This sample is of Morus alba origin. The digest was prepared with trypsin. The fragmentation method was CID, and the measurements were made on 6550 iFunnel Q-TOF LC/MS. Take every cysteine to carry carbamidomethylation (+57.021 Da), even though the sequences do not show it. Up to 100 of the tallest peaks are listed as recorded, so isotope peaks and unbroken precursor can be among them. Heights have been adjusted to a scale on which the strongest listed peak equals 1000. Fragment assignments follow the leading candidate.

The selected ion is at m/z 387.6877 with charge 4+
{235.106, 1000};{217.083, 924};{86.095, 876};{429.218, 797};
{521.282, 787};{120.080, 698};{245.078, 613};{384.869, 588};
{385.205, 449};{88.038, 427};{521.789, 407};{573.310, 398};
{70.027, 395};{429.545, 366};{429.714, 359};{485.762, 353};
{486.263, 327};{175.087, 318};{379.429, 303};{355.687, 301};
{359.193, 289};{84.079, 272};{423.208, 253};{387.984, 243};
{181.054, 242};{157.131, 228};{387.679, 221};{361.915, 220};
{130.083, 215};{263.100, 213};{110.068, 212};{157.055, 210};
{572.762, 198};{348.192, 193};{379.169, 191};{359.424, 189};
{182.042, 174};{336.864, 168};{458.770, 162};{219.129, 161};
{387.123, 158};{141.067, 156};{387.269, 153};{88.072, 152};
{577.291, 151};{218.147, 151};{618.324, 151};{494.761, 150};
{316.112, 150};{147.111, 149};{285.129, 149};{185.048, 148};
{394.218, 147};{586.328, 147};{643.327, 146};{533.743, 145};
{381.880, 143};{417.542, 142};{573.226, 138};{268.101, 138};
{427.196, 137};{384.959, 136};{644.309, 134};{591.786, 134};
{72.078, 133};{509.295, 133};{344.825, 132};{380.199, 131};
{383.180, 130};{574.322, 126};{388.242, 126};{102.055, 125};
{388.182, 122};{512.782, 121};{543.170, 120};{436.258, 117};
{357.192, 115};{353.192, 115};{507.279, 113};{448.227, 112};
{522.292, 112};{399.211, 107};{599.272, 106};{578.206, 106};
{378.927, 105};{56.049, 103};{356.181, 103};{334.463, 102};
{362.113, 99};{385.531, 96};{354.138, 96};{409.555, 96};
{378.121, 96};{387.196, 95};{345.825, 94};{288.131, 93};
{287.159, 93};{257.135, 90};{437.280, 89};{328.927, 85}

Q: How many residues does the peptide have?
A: Residues: 13.

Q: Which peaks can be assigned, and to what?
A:
mz,ion
235.106,a2
86.095,imm L/I
429.218,y7++
521.282,y9++
120.080,imm F
88.038,a1
573.310,y5
485.762,y8++
486.263,y8++ M+1
355.687,y6++
84.079,imm K-NH3
130.083,y1-NH3
263.100,b2
110.068,imm H
577.291,y10-NH3++
218.147,y2
316.112,DEA internal
147.111,y1
383.180,p-H2O++++
102.055,imm E
436.258,y4
578.206,b5
378.121,b3
287.159,y5++

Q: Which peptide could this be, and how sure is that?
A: DFDEALFHHFAAK
ID confidence: 0.99